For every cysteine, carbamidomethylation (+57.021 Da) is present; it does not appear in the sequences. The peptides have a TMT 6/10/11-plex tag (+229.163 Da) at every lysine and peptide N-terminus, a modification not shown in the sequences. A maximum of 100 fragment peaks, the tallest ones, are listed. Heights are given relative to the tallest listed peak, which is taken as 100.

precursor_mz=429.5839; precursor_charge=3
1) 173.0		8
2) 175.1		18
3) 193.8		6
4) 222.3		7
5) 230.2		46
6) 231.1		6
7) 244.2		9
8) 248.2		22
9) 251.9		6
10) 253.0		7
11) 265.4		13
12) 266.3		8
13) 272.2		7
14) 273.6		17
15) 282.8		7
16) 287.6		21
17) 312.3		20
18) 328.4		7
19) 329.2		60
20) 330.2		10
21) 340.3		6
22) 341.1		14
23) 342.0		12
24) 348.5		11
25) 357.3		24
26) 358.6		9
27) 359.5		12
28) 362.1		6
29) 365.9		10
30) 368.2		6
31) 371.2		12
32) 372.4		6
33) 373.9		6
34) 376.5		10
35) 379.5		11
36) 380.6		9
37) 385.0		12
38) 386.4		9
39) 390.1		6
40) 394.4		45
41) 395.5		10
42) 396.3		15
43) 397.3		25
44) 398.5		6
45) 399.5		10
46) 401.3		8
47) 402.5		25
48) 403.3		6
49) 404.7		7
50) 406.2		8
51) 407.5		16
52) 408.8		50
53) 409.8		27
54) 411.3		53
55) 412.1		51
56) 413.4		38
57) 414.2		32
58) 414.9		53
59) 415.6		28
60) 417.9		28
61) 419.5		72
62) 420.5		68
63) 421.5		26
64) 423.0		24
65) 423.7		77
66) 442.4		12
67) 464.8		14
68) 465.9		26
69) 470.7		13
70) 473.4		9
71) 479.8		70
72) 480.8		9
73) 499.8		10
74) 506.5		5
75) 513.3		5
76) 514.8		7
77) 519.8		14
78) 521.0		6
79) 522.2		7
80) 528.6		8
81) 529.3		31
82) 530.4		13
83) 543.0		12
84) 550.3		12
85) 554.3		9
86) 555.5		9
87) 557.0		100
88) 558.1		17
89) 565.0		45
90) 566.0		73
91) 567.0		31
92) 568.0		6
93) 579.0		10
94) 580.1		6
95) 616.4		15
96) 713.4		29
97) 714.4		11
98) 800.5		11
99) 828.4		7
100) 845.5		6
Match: RTSPSSLPGR - high
Chemical formula: C51[13C]4H96N17[15N]O17
Mass error: -0.5 ppm
Share of listed intensity explained: 22%
Backbone bonds with an ion: 9 of 9
From protein: Transmembrane protein 201 (TMEM201, Q5SNT2)
Neutral mass: 1285.730 Da
Residues whose order the peaks leave open: none
What each peak is: [(175.1, "y1"), (329.2, "y3"), (442.4, "y4"), (529.3, "y5"), (265.4, "y5++"), (616.4, "y6"), (713.4, "y7"), (357.3, "y7++"), (800.5, "y8"), (193.8, "b1++"), (244.2, "b2++"), (845.5, "b6"), (479.8, "b7++"), (528.6, "b8++"), (557.0, "b9++"), (530.4, "y5 M+1"), (714.4, "y7 M+1")]

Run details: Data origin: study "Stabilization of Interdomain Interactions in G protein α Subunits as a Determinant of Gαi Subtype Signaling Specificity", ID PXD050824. Sampled organism(s): Homo sapiens. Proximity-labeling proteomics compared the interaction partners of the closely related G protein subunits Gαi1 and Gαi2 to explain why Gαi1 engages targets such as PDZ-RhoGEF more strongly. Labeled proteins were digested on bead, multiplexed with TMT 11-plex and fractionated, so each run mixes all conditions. Enzymatic digestion was performed using trypsin. Data were collected with CID fragmentation on Orbitrap Fusion. Fragment tolerance: 0.5 m/z.